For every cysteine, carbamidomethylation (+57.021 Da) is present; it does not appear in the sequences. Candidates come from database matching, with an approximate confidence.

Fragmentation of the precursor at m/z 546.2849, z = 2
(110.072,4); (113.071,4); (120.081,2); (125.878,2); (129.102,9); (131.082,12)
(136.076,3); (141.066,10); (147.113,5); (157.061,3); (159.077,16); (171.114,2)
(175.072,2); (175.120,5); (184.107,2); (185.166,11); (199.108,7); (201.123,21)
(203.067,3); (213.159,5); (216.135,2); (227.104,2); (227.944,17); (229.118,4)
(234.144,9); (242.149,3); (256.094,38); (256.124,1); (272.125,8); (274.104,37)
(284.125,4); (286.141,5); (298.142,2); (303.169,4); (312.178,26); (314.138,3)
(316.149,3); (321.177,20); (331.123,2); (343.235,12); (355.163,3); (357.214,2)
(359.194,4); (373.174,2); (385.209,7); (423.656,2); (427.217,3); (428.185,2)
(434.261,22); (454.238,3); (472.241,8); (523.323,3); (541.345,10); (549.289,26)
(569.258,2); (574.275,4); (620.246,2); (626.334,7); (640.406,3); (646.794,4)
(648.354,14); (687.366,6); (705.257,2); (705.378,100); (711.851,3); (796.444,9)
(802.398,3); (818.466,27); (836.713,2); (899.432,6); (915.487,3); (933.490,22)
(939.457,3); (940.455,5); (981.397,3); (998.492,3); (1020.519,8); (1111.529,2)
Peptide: ASDLGVDLSSK, 99%
PTMs: none | Molecular formula: C45H78N12O19 | Explained intensity: 67% | Bonds covered: 10 of 10 | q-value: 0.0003
Peak annotations: 129.102 [y1-H2O] | 131.082 [a2] | 141.066 [b2-H2O] | 147.113 [y1] | 157.061 [int. SS-H2O] | 159.077 [b2] | 171.114 [int. LG] | 175.072 [int. SS] | 201.123 [int. LS] | 203.067 [int. SD] | 216.135 [y2-H2O] | 229.118 [int. DL] | 234.144 [y2] | 256.094 [b3-H2O] | 272.125 [int. GVD] | 274.104 [b3] | 298.142 [int. SDL-H2O] | 303.169 [y3-H2O] | 316.149 [int. SDL] | 321.177 [y3] | 373.174 [int. SDLG] | 385.209 [int. DLGV] | 434.261 [y4] | 549.289 [y5] | 648.354 [y6] | 687.366 [y7-H2O] | 705.378 [y7] | 818.466 [y8] | 915.487 [y9-H2O] | 933.490 [y9] | 1020.519 [y10]
Further peaks fit a co-eluting peptide: DGLQNEKNVVPTPVK [z=3] - 286.141 [b3] | 343.235 [y3] | 640.406 [y6] | 998.492 [b9]

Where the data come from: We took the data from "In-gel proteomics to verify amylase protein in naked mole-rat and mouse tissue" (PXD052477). Organisms in this study: Mus musculus and Heterocephalus glaber. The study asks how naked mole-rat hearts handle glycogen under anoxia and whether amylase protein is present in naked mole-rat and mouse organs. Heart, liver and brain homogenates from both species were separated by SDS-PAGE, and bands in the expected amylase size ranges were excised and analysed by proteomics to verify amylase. Experimental condition: extract: in-gel tryptic digest. Protease for the digest: trypsin. For these measurements the instrument was Orbitrap Exploris 480 and fragmentation was done by HCD.